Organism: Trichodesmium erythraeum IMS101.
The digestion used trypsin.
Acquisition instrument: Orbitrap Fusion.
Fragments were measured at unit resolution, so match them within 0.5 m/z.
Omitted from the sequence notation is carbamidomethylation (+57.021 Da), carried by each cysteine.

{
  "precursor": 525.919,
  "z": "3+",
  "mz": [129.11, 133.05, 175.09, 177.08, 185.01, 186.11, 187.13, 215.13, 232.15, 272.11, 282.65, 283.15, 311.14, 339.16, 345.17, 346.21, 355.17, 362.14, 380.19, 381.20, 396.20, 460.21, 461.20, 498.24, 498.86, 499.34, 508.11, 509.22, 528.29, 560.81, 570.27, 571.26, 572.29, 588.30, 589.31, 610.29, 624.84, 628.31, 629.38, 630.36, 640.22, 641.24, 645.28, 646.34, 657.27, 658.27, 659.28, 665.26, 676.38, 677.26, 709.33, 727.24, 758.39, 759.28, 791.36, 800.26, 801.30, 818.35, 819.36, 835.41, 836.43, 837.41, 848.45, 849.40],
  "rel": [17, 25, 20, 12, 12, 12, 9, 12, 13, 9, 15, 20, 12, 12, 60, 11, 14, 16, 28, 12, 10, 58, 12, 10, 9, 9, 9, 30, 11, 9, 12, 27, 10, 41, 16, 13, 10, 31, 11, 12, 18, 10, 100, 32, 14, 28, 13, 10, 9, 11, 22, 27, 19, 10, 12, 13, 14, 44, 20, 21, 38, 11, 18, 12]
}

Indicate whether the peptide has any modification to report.
No, nothing to report.

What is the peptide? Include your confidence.
ELHFMCLGQDLGR (0.99)

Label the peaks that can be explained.
y6 = 645.28, y3 = 345.17, y4 = 460.21, b6 = 818.35, y5 = 588.30, y6 isotope = 646.34, b4-H2O = 509.22, b5 = 658.27, b3 = 380.19, y5-NH3 = 571.26, y1 = 175.09, b6 isotope = 819.36, y7 = 758.39, b5-H2O = 640.22, y5 isotope = 589.31, b3-H2O = 362.14, y2 = 232.15, b5 isotope = 659.28, b6-H2O = 800.26, y4 isotope = 461.20, a2 or y2-NH3 = 215.13, y5-H2O = 570.27, b5-H2O isotope = 641.24, y7 isotope = 759.28, y5-NH3 isotope = 572.29

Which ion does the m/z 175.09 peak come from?
Identity of m/z 175.09: y1 - the last residue (R), charge 1+.

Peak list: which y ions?
y1, y2, y3, y4, y5, y6 and y7.

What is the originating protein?
Nitroreductase domain-containing protein (Tery_4337, Q10WP5), residues 430 to 442.